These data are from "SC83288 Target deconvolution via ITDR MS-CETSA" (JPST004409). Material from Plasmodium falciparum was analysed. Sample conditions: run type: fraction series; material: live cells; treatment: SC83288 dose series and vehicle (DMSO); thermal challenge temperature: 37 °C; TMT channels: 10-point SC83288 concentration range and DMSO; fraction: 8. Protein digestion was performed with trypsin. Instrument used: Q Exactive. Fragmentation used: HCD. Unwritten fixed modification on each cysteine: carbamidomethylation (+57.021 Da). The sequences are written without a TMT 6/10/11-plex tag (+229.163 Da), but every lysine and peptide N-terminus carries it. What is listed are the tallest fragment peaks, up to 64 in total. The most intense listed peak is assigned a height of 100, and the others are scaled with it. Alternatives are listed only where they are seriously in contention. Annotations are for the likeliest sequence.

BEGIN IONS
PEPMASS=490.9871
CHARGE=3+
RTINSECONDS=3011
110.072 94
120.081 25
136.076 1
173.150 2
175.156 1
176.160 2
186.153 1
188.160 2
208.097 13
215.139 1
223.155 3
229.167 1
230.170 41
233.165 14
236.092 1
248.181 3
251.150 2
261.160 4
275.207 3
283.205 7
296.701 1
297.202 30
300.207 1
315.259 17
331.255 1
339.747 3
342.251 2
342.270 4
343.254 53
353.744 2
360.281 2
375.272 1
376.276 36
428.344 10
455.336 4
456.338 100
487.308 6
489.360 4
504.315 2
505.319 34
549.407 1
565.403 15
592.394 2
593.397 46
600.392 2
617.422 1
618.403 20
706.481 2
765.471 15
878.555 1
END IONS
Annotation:
376.276 → y1
505.319 → y2
618.403 → y3
765.471 → y4
878.555 → y5
343.254 → b1
456.338 → b2
593.397 → b3
297.202 → b3++
706.481 → b4
353.744 → b4++
487.308 → y2-H2O
600.392 → y3-H2O
315.259 → a1
428.344 → a2
565.403 → a3
223.155 → int IH-CO
233.165 → int IF-CO
251.150 → int IH
261.160 → int IF
110.072 → immonium H
120.081 → immonium F
230.170 → cleaved tag
Candidate: IIHIFIEK
ID confidence: 0.99
Formula: C66[13C]8H121N13[15N]2O15
Monoisotopic mass: 1469.9376 Da
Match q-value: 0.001
Species: Plasmodium falciparum
Residues the ladder does not order: none